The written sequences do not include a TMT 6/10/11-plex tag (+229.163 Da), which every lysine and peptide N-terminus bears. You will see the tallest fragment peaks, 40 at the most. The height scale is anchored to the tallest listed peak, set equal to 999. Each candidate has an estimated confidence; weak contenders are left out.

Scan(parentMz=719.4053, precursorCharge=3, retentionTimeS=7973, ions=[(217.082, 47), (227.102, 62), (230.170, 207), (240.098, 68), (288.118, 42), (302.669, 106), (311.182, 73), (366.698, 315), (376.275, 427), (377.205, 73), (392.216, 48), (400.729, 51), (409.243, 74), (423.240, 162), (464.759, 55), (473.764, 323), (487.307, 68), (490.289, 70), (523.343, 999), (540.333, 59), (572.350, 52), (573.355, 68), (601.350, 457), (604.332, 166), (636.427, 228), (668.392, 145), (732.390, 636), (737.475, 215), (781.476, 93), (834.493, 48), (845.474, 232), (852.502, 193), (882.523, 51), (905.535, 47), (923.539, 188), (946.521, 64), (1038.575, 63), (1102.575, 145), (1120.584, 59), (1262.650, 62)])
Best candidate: M(+15.99)LNQITSSLADTLFK (near certain, 99%)
Modified residues: oxidation on M1
Monoisotopic mass: 2155.1964 Da
Precursor error: -1.1 ppm
Intensity explained: 68%
Bonds covered: 13 of 14
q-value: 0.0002
Precursor neutral mass: 2155.194 Da
Residues whose order the peaks leave open: none
Ion assignments: 523.343 y2, 732.390 b4, 376.275 y1, 845.474 b5, 636.427 y3, 737.475 y4, 230.170 intact tag, 852.502 y5, 923.539 y6, 604.332 b3, 668.392 b4-CH4SO, 1102.575 b8-H2O, 781.476 b5-CH4SO, 377.205 b1, 490.289 b2, 946.521 b6, 540.333 b3-CH4SO, 1120.584 b8, 882.523 b6-CH4SO, 834.493 y5-H2O, 905.535 y6-H2O, 217.082 internal DT, 288.118 internal ADT

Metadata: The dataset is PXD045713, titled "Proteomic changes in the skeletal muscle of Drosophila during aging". Sample organism: Drosophila melanogaster. The sample: run type: fraction series; strain: w1118; material: thorax (skeletal muscle), male; mixed conditions: age 1 week and 8 weeks; fraction: 9. Digested with trypsin. Instrument = Orbitrap Fusion; fragmentation = HCD.